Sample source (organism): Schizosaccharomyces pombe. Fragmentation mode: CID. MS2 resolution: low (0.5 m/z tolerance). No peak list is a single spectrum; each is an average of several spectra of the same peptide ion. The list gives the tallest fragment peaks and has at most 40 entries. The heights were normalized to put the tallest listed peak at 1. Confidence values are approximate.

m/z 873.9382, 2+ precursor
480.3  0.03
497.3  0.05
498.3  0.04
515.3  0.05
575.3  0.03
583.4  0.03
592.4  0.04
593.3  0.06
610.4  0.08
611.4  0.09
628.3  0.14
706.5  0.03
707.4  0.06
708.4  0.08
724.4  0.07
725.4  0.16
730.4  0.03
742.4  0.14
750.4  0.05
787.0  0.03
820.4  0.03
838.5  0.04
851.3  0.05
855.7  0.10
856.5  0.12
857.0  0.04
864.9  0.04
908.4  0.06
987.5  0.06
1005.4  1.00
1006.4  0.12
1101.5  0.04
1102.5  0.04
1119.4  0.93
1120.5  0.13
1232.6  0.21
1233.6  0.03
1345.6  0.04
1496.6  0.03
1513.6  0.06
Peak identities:
750.4,y6+
851.3,y7+ +T
908.4,y8+ +G
1005.4,y9+ +P
1119.4,y10+ +N
1232.6,y11+ +I
1345.6,y12+ +L
730.4,y13++ +N
787.0,y14++ +L
515.3,b5+
628.3,b6+ +I
742.4,b7+ +N
1513.6,b14+
987.5,y9-H2O+
1101.5,y10-H2O+
497.3,b5-H2O+
610.4,b6-H2O+
611.4,b6-NH3+
724.4,b7-H2O+
725.4,b7-NH3+
1496.6,b14-NH3+
864.9,precursor-H2O++
1006.4,y9+ M+1
1120.5,y10+ M+1
1233.6,y11+ M+1
What it could be:
1. SSLNLINPGTC[+57.0215]ENLSK: confident
Mods: carbamidomethylation on C11 | Theoretical neutral mass: 1745.8618 Da | Bond coverage: 10 of 15 | Protein match: Probable mitochondrial import receptor subunit tom40 (tom40, O13656) | Residues the ladder does not order: C11-L14, S15-K16